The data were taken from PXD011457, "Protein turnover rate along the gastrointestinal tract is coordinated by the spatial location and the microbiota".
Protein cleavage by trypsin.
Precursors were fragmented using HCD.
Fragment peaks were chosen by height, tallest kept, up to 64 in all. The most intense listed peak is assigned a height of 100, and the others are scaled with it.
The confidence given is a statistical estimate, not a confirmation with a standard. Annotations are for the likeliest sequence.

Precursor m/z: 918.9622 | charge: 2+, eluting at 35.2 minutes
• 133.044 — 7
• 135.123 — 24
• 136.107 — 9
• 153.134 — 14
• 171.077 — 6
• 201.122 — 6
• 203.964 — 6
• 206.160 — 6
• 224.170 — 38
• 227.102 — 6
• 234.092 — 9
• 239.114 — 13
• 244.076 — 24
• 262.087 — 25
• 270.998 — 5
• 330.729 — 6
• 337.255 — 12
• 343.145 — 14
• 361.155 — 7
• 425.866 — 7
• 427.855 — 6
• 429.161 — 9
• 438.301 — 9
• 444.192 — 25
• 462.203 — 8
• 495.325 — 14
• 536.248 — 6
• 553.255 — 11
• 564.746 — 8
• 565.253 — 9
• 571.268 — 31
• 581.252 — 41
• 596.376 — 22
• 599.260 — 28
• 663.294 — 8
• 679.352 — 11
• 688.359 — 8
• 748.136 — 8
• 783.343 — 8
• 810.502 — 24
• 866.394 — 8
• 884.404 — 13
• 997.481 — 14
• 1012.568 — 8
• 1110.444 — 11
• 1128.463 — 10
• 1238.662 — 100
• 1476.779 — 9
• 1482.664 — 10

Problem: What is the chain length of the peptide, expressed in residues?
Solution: Its length is 17 residues.

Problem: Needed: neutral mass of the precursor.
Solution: It comes to 1835.910 Da, via (m/z − 1.00728) × 2.

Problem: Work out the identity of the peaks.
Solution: 153.134 (y1); 224.170 (y2); 337.255 (y3); 438.301 (y4); 495.325 (y5); 596.376 (y6); 810.502 (y8); 1012.568 (y10); 1238.662 (y12); 688.359 (y13++); 1476.779 (y14); 262.087 (b2); 361.155 (b3); 462.203 (b4); 599.260 (b5); 1128.463 (b10); 564.746 (b10++); 135.123 (y1-H2O); 136.107 (y1-NH3); 206.160 (y2-H2O); 679.352 (y13-H2O++); 244.076 (b2-H2O); 343.145 (b3-H2O); 444.192 (b4-H2O); 581.252 (b5-H2O); 1110.444 (b10-H2O); 1482.664 (b14-H2O); 133.044 (a1); 234.092 (a2); 571.268 (a5); 201.122 (internal TV); 227.102 (internal PE); 239.114 (internal TH); 429.161 (internal PESD); 565.253 (b10++ isotope)

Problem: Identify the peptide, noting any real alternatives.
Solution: C[Carbamidomethyl]TVTHPESDTLTGTIAK[Label:13C(6)]
Reliability: very high

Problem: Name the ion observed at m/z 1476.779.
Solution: Peak m/z 1476.779 -> y14: the last 14 residues (THPESDTLTGTIAK), charge 1+.